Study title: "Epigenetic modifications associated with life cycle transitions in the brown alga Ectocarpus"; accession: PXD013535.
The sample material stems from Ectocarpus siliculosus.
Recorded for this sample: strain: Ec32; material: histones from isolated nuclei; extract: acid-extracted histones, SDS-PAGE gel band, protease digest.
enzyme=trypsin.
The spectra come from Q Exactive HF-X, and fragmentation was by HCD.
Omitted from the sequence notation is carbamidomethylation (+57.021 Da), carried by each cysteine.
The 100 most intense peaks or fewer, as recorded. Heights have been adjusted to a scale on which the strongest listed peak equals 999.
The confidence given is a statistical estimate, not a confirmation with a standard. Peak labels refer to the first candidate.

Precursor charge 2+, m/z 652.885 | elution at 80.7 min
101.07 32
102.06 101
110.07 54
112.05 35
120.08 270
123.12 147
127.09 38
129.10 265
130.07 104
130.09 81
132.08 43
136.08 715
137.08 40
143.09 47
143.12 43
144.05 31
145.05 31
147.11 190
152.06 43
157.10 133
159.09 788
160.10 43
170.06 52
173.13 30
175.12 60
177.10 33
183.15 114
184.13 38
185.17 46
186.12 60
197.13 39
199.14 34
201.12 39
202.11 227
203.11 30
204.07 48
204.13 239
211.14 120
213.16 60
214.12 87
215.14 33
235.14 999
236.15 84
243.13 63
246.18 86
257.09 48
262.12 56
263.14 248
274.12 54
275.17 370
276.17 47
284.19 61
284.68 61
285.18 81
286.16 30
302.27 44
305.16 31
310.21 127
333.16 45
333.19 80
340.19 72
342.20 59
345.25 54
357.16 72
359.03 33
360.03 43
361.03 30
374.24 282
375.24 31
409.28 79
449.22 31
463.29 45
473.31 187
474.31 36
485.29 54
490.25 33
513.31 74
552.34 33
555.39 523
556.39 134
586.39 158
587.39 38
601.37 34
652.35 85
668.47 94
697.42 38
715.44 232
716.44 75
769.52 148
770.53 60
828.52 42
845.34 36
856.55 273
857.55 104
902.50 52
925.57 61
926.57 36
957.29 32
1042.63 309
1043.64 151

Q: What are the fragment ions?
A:
m/z 147.11: y(1)
m/z 246.18: y(2)
m/z 345.25: y(3)
m/z 555.39: y(5)
m/z 668.47: y(6)
m/z 769.52: y(7)
m/z 856.55: y(8)
m/z 1042.63: y(9)
m/z 263.14: b(2)
m/z 449.22: b(3)
m/z 129.10: y(1)-H2O
m/z 130.09: y(1)-NH3
m/z 235.14: a(2)
m/z 183.15: int IP-CO
m/z 185.17: int LV-CO
m/z 197.13: int TI-H2O
m/z 199.14: int VV
m/z 211.14: int IP
m/z 213.16: int LV
m/z 215.14: int TI
m/z 274.12: int WS
m/z 286.16: int VW
m/z 310.21: int PLV
m/z 409.28: int PLVV
m/z 136.08: Y immonium
m/z 159.09: W immonium
m/z 137.08: Y immonium isotope
m/z 160.10: W immonium isotope
m/z 236.15: a(2) isotope
m/z 556.39: y(5) isotope
m/z 770.53: y(7) isotope
m/z 857.55: y(8) isotope
m/z 1043.64: y(9) isotope

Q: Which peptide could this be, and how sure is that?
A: YVWSTIPLVVK
Confidence: 0.99
Competing matches: nothing close

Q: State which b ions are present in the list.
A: b2 and b3.

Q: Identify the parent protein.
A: GDP-mannose 6-dehydrogenase (ALGD2, D7FM80), residues 84 to 94.

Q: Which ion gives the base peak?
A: m/z 235.14, ion a(2), the first 2 residues (YV), charge 1+, minus CO.